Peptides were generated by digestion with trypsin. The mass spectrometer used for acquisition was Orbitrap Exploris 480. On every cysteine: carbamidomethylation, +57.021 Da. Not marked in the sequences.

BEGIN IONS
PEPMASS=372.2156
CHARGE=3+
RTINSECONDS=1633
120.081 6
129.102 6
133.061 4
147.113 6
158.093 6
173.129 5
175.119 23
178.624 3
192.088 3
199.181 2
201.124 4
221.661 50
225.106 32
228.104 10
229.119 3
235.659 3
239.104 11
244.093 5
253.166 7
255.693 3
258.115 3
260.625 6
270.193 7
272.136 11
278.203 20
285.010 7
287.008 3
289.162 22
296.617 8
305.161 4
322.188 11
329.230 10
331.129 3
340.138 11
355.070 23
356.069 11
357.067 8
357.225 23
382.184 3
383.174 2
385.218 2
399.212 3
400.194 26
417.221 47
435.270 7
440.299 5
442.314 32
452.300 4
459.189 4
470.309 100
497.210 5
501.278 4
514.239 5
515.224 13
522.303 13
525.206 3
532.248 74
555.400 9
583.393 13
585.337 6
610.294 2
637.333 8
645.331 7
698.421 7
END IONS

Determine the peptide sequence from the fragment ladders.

Precursor record: m/z 372.2156 | charge 3+ | neutral mass 1113.625 Da.

The y ladder begins at 19.018 (water plus a proton) and is read from the C-terminus:
y1 175.119: +156.101 = R
y2 289.162: +114.043 = N
y3 417.221: +128.059 = Q
y4 532.248: +115.027 = D
y5 645.331: +113.083 = L/I
Whole peptide (MH+) minus the last y ion: 469.30 = residues left unassigned

The b ions, taken from the N-terminus, build up from a proton (1.007):
b2 270.193: +269.186 = a gap that fits L/I + R (order open)
b3 357.225: +87.032 = S
b4 470.309: +113.084 = L/I
b5 583.393: +113.084 = L/I
b6 698.421: +115.028 = D
Delta (MH+ - H2O - last b): 398.20 = residues left unassigned

The steps fix [269.186 Da]SLLDQNR, where a mass stands for residues that they leave open. Read L as L or I.

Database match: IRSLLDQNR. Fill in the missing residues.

IR weighs 269.185, for the gap of 269.186.
Calculated mass 1113.625 Da; observed 1113.625 Da.

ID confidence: 99%
Assigned peaks: 175.119 = y1+, 289.162 = y2+, 417.221 = y3+, 532.248 = y4+, 645.331 = y5+, 501.278 = y8++, 270.193 = b2+, 357.225 = b3+, 470.309 = b4+, 235.659 = b4++, 583.393 = b5+, 698.421 = b6+, 158.093 = y1-NH3+, 272.136 = y2-NH3+, 399.212 = y3-H2O+, 400.194 = y3-NH3+, 514.239 = y4-H2O+, 515.224 = y4-NH3+, 258.115 = y4-NH3++, 253.166 = b2-NH3+, 452.300 = b4-H2O+, 329.230 = a3+, 442.314 = a4+, 555.400 = a5+, 173.129 = int. SL-CO, 201.124 = int. SL, 229.119 = int. LD, 244.093 = int. DQ